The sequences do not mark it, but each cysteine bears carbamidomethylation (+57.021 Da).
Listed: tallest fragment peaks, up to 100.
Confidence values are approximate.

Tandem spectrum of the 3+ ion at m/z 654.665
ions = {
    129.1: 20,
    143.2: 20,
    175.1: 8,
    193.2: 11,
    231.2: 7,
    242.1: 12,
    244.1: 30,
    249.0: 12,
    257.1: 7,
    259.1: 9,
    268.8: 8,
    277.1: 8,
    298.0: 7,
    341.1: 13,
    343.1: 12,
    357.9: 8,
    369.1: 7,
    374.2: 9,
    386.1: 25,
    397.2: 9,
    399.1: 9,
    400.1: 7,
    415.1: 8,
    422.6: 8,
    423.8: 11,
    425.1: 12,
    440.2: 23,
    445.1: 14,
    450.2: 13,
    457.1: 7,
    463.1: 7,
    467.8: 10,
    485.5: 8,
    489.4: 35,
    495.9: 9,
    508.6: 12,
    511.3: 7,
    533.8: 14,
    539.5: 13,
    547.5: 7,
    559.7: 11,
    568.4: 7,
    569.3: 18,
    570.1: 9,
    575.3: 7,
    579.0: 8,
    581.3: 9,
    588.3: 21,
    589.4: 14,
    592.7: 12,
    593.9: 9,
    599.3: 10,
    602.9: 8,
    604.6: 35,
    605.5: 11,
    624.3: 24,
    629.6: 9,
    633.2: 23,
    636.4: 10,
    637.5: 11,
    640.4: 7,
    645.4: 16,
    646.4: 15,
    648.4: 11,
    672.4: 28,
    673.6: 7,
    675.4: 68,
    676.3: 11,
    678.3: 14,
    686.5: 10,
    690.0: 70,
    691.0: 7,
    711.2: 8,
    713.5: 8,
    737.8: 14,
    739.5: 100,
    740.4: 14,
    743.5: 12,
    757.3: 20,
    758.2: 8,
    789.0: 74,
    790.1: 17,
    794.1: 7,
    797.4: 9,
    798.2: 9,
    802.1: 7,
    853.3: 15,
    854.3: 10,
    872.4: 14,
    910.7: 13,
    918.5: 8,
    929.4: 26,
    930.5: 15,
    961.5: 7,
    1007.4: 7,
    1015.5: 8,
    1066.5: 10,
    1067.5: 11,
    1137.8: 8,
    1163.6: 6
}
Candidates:
1) AANEVVAVAAHGEAPAQSGGR (prob. 99%)
Mods: none
Theoretical neutral mass: 1960.9715 Da
Species: Methylorubrum extorquens
Neutral mass: 1960.973 Da
Termini: one end was not made by the enzyme
Stretches of unproven order: A7-V8, A16-Q17, S18-G20
Labelled peaks: {"143.2": "b2", "175.1": "y1", "257.1": "b3", "369.1": "b4-NH3", "386.1": "b4", "533.8": "y11²⁺", "575.3": "y6", "604.6": "y13²⁺", "672.4": "y7", "690.0": "y15²⁺", "739.5": "y16²⁺", "743.5": "y8", "789.0": "y17²⁺", "794.1": "b17²⁺", "797.4": "a9", "872.4": "y9", "910.7": "y19²⁺", "929.4": "y10", "930.5": "y10 iso1", "1015.5": "b11-H2O", "1066.5": "y11"}

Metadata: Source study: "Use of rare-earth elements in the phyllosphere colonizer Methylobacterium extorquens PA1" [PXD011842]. The sample derives from Methylorubrum extorquens PA1. Experimental condition: strain: PA1; material: bacterial cells; setting: in planta (Arabidopsis thaliana phyllosphere). Digestion of the proteins employed trypsin. MS/MS on Orbitrap Fusion, fragmentation by HCD. The fragment scans are low resolution (about ±0.5 m/z).